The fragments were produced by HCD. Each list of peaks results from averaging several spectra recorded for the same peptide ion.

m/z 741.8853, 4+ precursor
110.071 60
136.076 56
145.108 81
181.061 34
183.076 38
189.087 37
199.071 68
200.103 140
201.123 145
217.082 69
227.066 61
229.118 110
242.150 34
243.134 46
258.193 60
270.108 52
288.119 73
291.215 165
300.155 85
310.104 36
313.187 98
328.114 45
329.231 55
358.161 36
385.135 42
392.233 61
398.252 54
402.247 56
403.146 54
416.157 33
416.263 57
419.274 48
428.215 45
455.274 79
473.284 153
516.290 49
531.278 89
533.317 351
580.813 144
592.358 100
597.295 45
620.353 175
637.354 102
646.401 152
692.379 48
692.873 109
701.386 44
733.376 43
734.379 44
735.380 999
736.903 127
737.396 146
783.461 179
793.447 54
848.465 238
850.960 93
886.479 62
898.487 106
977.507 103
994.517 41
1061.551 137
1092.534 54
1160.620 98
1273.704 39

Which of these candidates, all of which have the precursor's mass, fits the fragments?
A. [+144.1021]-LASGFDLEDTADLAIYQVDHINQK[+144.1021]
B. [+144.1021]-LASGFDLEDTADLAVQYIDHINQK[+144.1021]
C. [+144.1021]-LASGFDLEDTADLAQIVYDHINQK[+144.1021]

Option C: [+144.1021]-LASGFDLEDTADLAQIVYDHINQK[+144.1021].

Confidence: 0.99
Fragment annotation:
- imm(H), 110.071
- imm(Y), 136.076
- intact tag, 145.108
- DT-CO internal, 189.087
- DT-H2O internal, 199.071
- AQ internal, 200.103
- DL-CO internal, 201.123
- DT internal, 217.082
- DL internal, 229.118
- QI internal, 242.150
- LE internal, 243.134
- b1+, 258.193
- DTA-H2O internal, 270.108
- DTA internal, 288.119
- y1+, 291.215
- ADL internal, 300.155
- LAQ internal, 313.187
- b2+, 329.231
- DLE internal, 358.161
- y5++, 392.233
- b3-H2O+, 398.252
- y2-NH3+, 402.247
- DTAD internal, 403.146
- YDH internal, 416.157
- b3+, 416.263
- y2+, 419.274
- DLAQ internal, 428.215
- b4-H2O+, 455.274
- b4+, 473.284
- y3-NH3+, 516.290
- y7++, 531.278
- y3+, 533.317
- y8++, 580.813
- a5+, 592.358
- b5+, 620.353
- y9++, 637.354
- y4+, 646.401
- y10-H2O++, 692.379
- y10-NH3++, 692.873
- y10++, 701.386
- b6+, 735.380
- y11++, 736.903
- y11++ isotope, 737.396
- y5+, 783.461
- y12++, 793.447
- b7+, 848.465
- y13++, 850.960
- y14++, 886.479
- y6+, 898.487
- b8+, 977.507
- y16++, 994.517
- y7+, 1061.551
- b9+, 1092.534
- y8+, 1160.620
- y9+, 1273.704